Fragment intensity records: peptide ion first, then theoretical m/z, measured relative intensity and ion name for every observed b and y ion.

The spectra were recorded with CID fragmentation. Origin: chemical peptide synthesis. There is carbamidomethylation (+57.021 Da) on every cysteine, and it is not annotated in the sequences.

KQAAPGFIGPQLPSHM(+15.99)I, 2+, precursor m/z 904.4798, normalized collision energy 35
1. 257.161:12 [b2+]
2. 279.137:20 [y2+]
3. 328.198:61 [b3+]
4. 399.235:358 [b4+]
5. 407.235:7 [b8++]
6. 416.196:111 [y3+]
7. 484.272:4 [b10++]
8. 496.288:17 [b5+]
9. 498.253:5 [y9++]
10. 503.228:38 [y4+]
11. 548.301:2 [b11++]
12. 553.309:26 [b6+]
13. 600.281:719 [y5+]
14. 628.329:9 [y11++]
15. 653.369:11 [b13++]
16. 700.378:180 [b7+]
17. 705.366:217 [y13++]
18. 713.365:162 [y6+]
19. 740.884:85 [y14++]
20. 765.415:363 [b15++]
21. 776.403:17 [y15++]
22. 813.462:631 [b8+]
23. 838.932:524 [b16++]
24. 840.432:189 [y16++]
25. 841.424:228 [y7+]
26. 870.483:205 [b9+]
27. 938.476:221 [y8+]
28. 967.536:14 [b10+]
29. 995.498:681 [y9+]
30. 1095.595:113 [b11+]
31. 1108.582:238 [y10+]
32. 1208.679:999 [b12+]
33. 1255.650:42 [y11+]
34. 1305.731:31 [b13+]
35. 1312.672:42 [y12+]
36. 1392.763:84 [b14+]
37. 1409.725:927 [y13+]
38. 1480.762:93 [y14+]
39. 1529.822:48 [b15+]
40. 1551.799:106 [y15+]
41. 1679.857:9 [y16+]

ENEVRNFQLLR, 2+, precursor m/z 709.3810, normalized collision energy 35
1. 244.093:13 [b2+]
2. 288.203:33 [y2+]
3. 314.656:1 [b5++]
4. 371.678:5 [b6++]
5. 373.135:34 [b3+]
6. 395.732:2 [y6++]
7. 401.287:56 [y3+]
8. 445.212:8 [b7++]
9. 472.204:8 [b4+]
10. 473.783:20 [y7++]
11. 509.241:17 [b8++]
12. 523.317:999 [y8++]
13. 529.346:85 [y4+]
14. 565.783:24 [b9++]
15. 587.838:48 [y9++]
16. 628.305:84 [b5+]
17. 644.860:960 [y10++]
18. 676.414:125 [y5+]
19. 742.348:28 [b6+]
20. 790.457:281 [y6+]
21. 889.416:50 [b7+]
22. 946.558:7 [y7+]
23. 1017.475:91 [b8+]
24. 1045.626:4 [y8+]
25. 1130.559:109 [b9+]
26. 1174.669:3 [y9+]
27. 1243.643:245 [b10+]
28. 1288.712:1 [y10+]

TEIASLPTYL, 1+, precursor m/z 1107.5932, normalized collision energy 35
1. 344.182:44 [b3+]
2. 396.213:12 [y3+]
3. 415.219:12 [b4+]
4. 493.266:999 [y4+]
5. 502.251:25 [b5+]
6. 606.350:71 [y5+]
7. 615.335:262 [b6+]
8. 693.382:78 [y6+]
9. 712.388:11 [b7+]
10. 764.419:60 [y7+]
11. 813.435:39 [b8+]
12. 877.503:78 [y8+]
13. 976.499:290 [b9+]
14. 1006.546:5 [y9+]

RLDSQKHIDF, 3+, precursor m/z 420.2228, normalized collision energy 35
1. 166.086:248 [y1+]
2. 193.113:1 [b3++]
3. 266.132:3 [y4++]
4. 270.192:20 [b2+]
5. 281.113:220 [y2+]
6. 330.179:19 [y5++]
7. 385.219:489 [b3+]
8. 394.197:62 [y3+]
9. 394.208:62 [y6++]
10. 433.236:105 [b7++]
11. 437.725:499 [y7++]
12. 472.251:28 [b4+]
13. 489.778:934 [b8++]
14. 495.238:20 [y8++]
15. 531.256:38 [y4+]
16. 547.291:999 [b9++]
17. 551.780:19 [y9++]
18. 600.310:80 [b5+]
19. 659.351:75 [y5+]
20. 728.405:79 [b6+]
21. 865.464:3 [b7+]
22. 989.469:1 [y8+]

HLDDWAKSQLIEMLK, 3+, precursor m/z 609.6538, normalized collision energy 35
1. 196.122:5 [y3++]
2. 241.106:19 [b4++]
3. 251.150:197 [b2+]
4. 260.197:61 [y2+]
5. 317.186:12 [y5++]
6. 334.145:24 [b5++]
7. 366.177:83 [b3+]
8. 369.664:32 [b6++]
9. 391.237:137 [y3+]
10. 433.711:26 [b7++]
11. 437.757:42 [y7++]
12. 477.227:113 [b8++]
13. 481.204:360 [b4+]
14. 481.273:360 [y8++]
15. 520.280:518 [y4+]
16. 541.257:129 [b9++]
17. 545.320:300 [y9++]
18. 580.839:151 [y10++]
19. 597.799:219 [b10++]
20. 633.364:228 [y5+]
21. 654.341:85 [b11++]
22. 667.283:173 [b5+]
23. 673.879:563 [y11++]
24. 731.392:234 [y12++]
25. 738.321:601 [b6+]
26. 746.448:280 [y6+]
27. 784.382:280 [b13++]
28. 788.906:999 [y13++]
29. 840.924:64 [b14++]
30. 845.448:596 [y14++]
31. 866.416:155 [b7+]
32. 874.507:164 [y7+]
33. 953.448:15 [b8+]
34. 961.539:441 [y8+]
35. 1081.506:10 [b9+]
36. 1089.634:70 [y9+]
37. 1160.671:11 [y10+]
38. 1194.590:5 [b10+]
39. 1307.674:11 [b11+]

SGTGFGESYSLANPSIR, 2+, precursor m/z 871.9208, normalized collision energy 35
1. 288.203:16 [y2+]
2. 303.130:4 [b4+]
3. 375.235:31 [y3+]
4. 429.246:6 [y8++]
5. 450.198:25 [b5+]
6. 472.288:999 [y4+]
7. 507.220:9 [b6+]
8. 510.777:4 [y9++]
9. 554.293:2 [y10++]
10. 586.331:684 [y5+]
11. 636.262:38 [b7+]
12. 647.325:6 [y12++]
13. 657.368:531 [y6+]
14. 720.859:36 [y13++]
15. 723.294:45 [b8+]
16. 749.370:102 [y14++]
17. 770.452:246 [y7+]
18. 799.894:93 [y15++]
19. 828.405:15 [y16++]
20. 857.484:488 [y8+]
21. 886.358:28 [b9+]
22. 973.390:51 [b10+]
23. 1020.547:263 [y9+]
24. 1086.474:78 [b11+]
25. 1107.579:409 [y10+]
26. 1157.511:169 [b12+]
27. 1236.622:153 [y11+]
28. 1271.554:420 [b13+]
29. 1293.643:302 [y12+]
30. 1368.607:19 [b14+]
31. 1440.712:26 [y13+]
32. 1455.639:17 [b15+]
33. 1497.733:10 [y14+]
34. 1568.723:45 [b16+]
35. 1598.781:1 [y15+]

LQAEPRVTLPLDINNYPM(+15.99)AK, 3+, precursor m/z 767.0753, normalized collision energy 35
1. 218.150:14 [y2+]
2. 242.150:99 [b2+]
3. 313.154:97 [y5++]
4. 313.187:97 [b3+]
5. 348.195:56 [b6++]
6. 365.185:49 [y3+]
7. 370.176:28 [y6++]
8. 427.197:100 [y7++]
9. 442.230:156 [b4+]
10. 448.253:61 [b8++]
11. 462.238:567 [y4+]
12. 504.795:237 [b9++]
13. 539.282:87 [b5+]
14. 541.253:107 [y9++]
15. 553.322:121 [b10++]
16. 609.864:127 [b11++]
17. 625.301:271 [y5+]
18. 646.321:740 [y11++]
19. 667.377:638 [b12++]
20. 695.383:141 [b6+]
21. 702.863:387 [y12++]
22. 723.919:484 [b13++]
23. 739.344:987 [y6+]
24. 780.941:142 [b14++]
25. 794.452:105 [b7+]
26. 837.962:268 [b15++]
27. 853.387:431 [y7+]
28. 880.972:55 [y15++]
29. 895.500:149 [b8+]
30. 919.494:999 [b16++]
31. 929.498:257 [y16++]
32. 966.471:158 [y8+]
33. 994.019:182 [y17++]
34. 1008.584:717 [b9+]
35. 1041.538:365 [b18++]
36. 1077.057:359 [b19++]
37. 1081.498:120 [y9+]
38. 1093.567:189 [y19++]
39. 1105.636:48 [b10+]
40. 1194.582:53 [y10+]
41. 1218.720:85 [b11+]
42. 1291.635:79 [y11+]
43. 1333.747:54 [b12+]
44. 1404.719:21 [y12+]
45. 1446.832:35 [b13+]

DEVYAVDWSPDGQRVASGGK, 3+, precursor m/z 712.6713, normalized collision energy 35
1. 204.134:2 [y2+]
2. 210.116:2 [y5++]
3. 245.077:90 [b2+]
4. 261.156:4 [y3+]
5. 337.701:3 [y7++]
6. 344.145:104 [b3+]
7. 348.188:5 [y4+]
8. 419.225:6 [y5+]
9. 430.241:19 [y9++]
10. 507.209:48 [b4+]
11. 518.293:14 [y6+]
12. 536.281:143 [y11++]
13. 578.246:92 [b5+]
14. 579.797:154 [y12++]
15. 672.836:183 [y13++]
16. 674.394:182 [y7+]
17. 677.314:191 [b6+]
18. 730.350:413 [y14++]
19. 779.884:369 [y15++]
20. 792.341:29 [b7+]
21. 802.453:22 [y8+]
22. 809.860:27 [b14++]
23. 815.403:536 [y16++]
24. 859.394:23 [b15++]
25. 859.474:23 [y9+]
26. 894.913:29 [b16++]
27. 896.934:999 [y17++]
28. 938.429:48 [b17++]
29. 946.469:391 [y18++]
30. 974.501:15 [y10+]
31. 978.420:48 [b8+]
32. 995.451:75 [b19++]
33. 1065.452:33 [b9+]
34. 1071.554:3 [y11+]
35. 1158.586:2 [y12+]
36. 1162.505:4 [b10+]
37. 1277.532:18 [b11+]
38. 1334.554:1 [b12+]
39. 1344.666:3 [y13+]
40. 1459.692:1 [y14+]
41. 1558.761:1 [y15+]

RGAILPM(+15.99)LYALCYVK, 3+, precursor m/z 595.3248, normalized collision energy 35
1. 199.629:3 [b4++]
2. 214.130:3 [b2+]
3. 246.181:50 [y2+]
4. 256.171:6 [b5++]
5. 285.141:4 [y4++]
6. 285.167:4 [b3+]
7. 304.698:62 [b6++]
8. 341.683:12 [y5++]
9. 377.202:22 [y6++]
10. 378.215:200 [b7++]
11. 398.251:57 [b4+]
12. 409.245:116 [y3+]
13. 434.757:398 [b8++]
14. 458.733:243 [y7++]
15. 511.335:970 [b5+]
16. 515.276:105 [y8++]
17. 551.807:999 [b10++]
18. 569.275:369 [y4+]
19. 588.793:4 [y9++]
20. 608.350:244 [b11++]
21. 608.388:244 [b6+]
22. 637.320:834 [y10++]
23. 682.359:503 [y5+]
24. 688.365:203 [b12++]
25. 693.862:37 [y11++]
26. 750.404:4 [y12++]
27. 753.396:760 [y6+]
28. 755.423:392 [b7+]
29. 769.897:232 [b13++]
30. 785.922:1 [y13++]
31. 814.433:3 [y14++]
32. 819.431:948 [b14++]
33. 868.507:280 [b8+]
34. 916.460:447 [y7+]
35. 1029.544:171 [y8+]
36. 1031.571:35 [b9+]
37. 1102.608:47 [b10+]
38. 1176.579:15 [y9+]
39. 1215.692:6 [b11+]
40. 1273.632:17 [y10+]
41. 1538.786:1 [b13+]

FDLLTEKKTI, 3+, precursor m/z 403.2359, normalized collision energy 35
1. 132.102:5 [y1+]
2. 181.126:1 [y3++]
3. 233.150:12 [y2+]
4. 245.173:12 [y4++]
5. 263.103:145 [b2+]
6. 309.695:4 [y5++]
7. 360.219:57 [y6++]
8. 361.245:9 [y3+]
9. 376.187:24 [b3+]
10. 416.761:100 [y7++]
11. 473.303:720 [y8++]
12. 488.279:13 [b8++]
13. 489.271:25 [b4+]
14. 489.340:25 [y4+]
15. 530.816:999 [y9++]
16. 538.803:57 [b9++]
17. 590.318:2 [b5+]
18. 618.382:10 [y5+]
19. 719.361:32 [b6+]
20. 719.430:32 [y6+]
21. 832.514:7 [y7+]
22. 847.456:1 [b7+]
23. 975.551:1 [b8+]
24. 1076.599:1 [b9+]

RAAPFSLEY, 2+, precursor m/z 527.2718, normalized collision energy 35
1. 182.081:380 [y1+]
2. 228.146:30 [b2+]
3. 272.156:5 [b5++]
4. 299.183:107 [b3+]
5. 311.124:132 [y2+]
6. 372.214:132 [b7++]
7. 396.235:38 [b4+]
8. 424.208:44 [y3+]
9. 436.735:999 [b8++]
10. 511.240:68 [y4+]
11. 543.304:93 [b5+]
12. 630.336:99 [b6+]
13. 658.308:8 [y5+]
14. 743.420:469 [b7+]
15. 755.361:95 [y6+]
16. 826.398:19 [y7+]
17. 872.462:862 [b8+]

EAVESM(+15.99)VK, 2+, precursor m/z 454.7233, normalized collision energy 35
1. 147.113:126 [y1+]
2. 201.087:70 [b2+]
3. 246.181:161 [y2+]
4. 300.155:42 [b3+]
5. 305.149:24 [y5++]
6. 354.683:543 [y6++]
7. 390.202:16 [y7++]
8. 393.217:188 [y3+]
9. 429.198:43 [b4+]
10. 480.249:999 [y4+]
11. 516.230:13 [b5+]
12. 609.291:895 [y5+]
13. 663.265:8 [b6+]
14. 708.360:153 [y6+]
15. 762.334:25 [b7+]
16. 779.397:19 [y7+]